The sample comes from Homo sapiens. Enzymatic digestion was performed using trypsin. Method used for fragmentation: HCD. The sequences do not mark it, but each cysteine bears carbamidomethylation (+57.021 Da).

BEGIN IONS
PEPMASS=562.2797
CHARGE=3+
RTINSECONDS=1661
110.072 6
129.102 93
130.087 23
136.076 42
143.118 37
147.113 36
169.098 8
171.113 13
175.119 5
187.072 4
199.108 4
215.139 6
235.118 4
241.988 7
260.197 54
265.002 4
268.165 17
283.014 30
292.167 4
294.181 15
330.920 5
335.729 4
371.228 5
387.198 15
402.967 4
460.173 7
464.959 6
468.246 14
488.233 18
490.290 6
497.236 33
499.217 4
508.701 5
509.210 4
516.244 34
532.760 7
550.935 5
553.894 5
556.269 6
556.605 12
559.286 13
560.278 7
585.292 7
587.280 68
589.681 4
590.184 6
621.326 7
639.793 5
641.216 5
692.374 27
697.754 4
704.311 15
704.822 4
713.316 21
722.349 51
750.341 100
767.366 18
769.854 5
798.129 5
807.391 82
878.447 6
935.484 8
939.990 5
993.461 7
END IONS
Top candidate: RTEEAYKN[+0.9840]AMTELK
Confidence in the match: confident
Mods: deamidation on N8
Chemical formula: C71H117N19O26S
Explained intensity: 76%
Protein match: Ceramide transfer protein (CERT1, Q9Y5P4)
Observed mass: 1683.817 Da
Fragment matches:
* 147.113 = y1+
* 260.197 = y2+
* 490.290 = y4+
* 621.326 = y5+
* 692.374 = y6+
* 807.391 = y7+
* 935.484 = y8+
* 468.246 = y8++
* 585.292 = y10++
* 387.198 = b3+
* 516.244 = b4+
* 587.280 = b5+
* 750.341 = b6+
* 878.447 = b7+
* 993.461 = b8+
* 497.236 = b8++
* 532.760 = b9++
* 713.316 = b12++
* 769.854 = b13++
* 129.102 = y1-H2O+
* 130.087 = y1-NH3+
* 371.228 = y3-H2O+
* 499.217 = b4-NH3+
* 488.233 = b8-H2O++
* 639.793 = b11-H2O++
* 704.311 = b12-H2O++
* 559.286 = a5+
* 722.349 = a6+
* 556.269 = prec-H2O+++
* 556.605 = prec-NH3+++
* 187.072 = internal N[+0.9840]A
* 292.167 = internal YK
* 136.076 = Imm-Y